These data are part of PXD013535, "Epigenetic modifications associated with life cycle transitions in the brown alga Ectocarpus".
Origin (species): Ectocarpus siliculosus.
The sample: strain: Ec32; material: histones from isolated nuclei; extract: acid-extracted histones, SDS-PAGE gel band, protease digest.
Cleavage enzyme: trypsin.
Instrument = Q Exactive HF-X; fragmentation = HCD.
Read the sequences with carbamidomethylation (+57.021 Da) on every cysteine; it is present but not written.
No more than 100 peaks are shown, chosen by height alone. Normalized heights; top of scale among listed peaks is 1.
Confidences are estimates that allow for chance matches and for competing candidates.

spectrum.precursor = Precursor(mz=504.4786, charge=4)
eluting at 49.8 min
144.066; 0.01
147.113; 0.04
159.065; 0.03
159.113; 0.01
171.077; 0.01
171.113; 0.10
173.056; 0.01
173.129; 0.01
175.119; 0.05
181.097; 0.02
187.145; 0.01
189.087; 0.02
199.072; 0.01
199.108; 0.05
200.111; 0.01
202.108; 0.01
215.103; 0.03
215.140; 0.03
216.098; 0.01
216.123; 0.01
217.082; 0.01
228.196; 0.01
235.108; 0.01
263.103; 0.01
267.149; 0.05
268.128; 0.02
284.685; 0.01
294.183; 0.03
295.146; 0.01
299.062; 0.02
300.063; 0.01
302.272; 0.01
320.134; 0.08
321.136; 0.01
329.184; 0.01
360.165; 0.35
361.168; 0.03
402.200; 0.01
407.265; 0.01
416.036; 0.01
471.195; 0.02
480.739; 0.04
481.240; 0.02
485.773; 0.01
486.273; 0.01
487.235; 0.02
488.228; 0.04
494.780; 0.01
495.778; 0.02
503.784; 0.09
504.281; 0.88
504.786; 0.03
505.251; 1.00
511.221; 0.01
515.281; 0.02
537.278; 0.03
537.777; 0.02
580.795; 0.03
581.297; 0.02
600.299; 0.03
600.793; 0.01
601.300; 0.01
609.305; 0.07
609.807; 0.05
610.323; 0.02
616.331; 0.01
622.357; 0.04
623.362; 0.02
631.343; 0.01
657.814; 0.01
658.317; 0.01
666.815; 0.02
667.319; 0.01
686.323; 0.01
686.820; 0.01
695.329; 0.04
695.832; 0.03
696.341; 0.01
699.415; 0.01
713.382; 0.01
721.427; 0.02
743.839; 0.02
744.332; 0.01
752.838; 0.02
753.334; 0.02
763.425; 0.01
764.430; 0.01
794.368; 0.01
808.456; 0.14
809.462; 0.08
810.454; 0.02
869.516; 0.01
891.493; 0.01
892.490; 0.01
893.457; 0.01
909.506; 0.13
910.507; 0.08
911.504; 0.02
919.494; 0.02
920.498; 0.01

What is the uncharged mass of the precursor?
The expression (m/z − 1.00728) × 4 evaluates to 2013.885 Da.

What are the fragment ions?
175.119: y(1) | 480.739: y(7)++ | 537.278: y(8)++ | 580.795: y(9)++ | 609.305: y(10)++ | 666.815: y(11)++ | 695.329: y(12)++ | 752.838: y(13)++ | 295.146: b(2) | 511.221: b(4) | 600.299: y(10)-H2O++ | 600.793: y(10)-NH3++ | 657.814: y(11)-H2O++ | 658.317: y(11)-NH3++ | 686.323: y(12)-H2O++ | 743.839: y(13)-H2O++ | 744.332: y(13)-NH3++ | 794.368: y(14)-H2O++ | 267.149: a(2) | 481.240: y(7)++ M+1 | 537.777: y(8)++ M+1 | 581.297: y(9)++ M+1 | 609.807: y(10)++ M+1 | 667.319: y(11)++ M+1 | 686.820: y(12)-H2O++ M+1 | 695.832: y(12)++ M+1 | 753.334: y(13)++ M+1

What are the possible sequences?
FFDTDGN(+0.98)GSISREEFHR 0.99

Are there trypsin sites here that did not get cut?
The sequence shows 1: after R12.

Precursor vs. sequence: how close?
Error in ppm: +1.8 (calculated m/z 504.4777).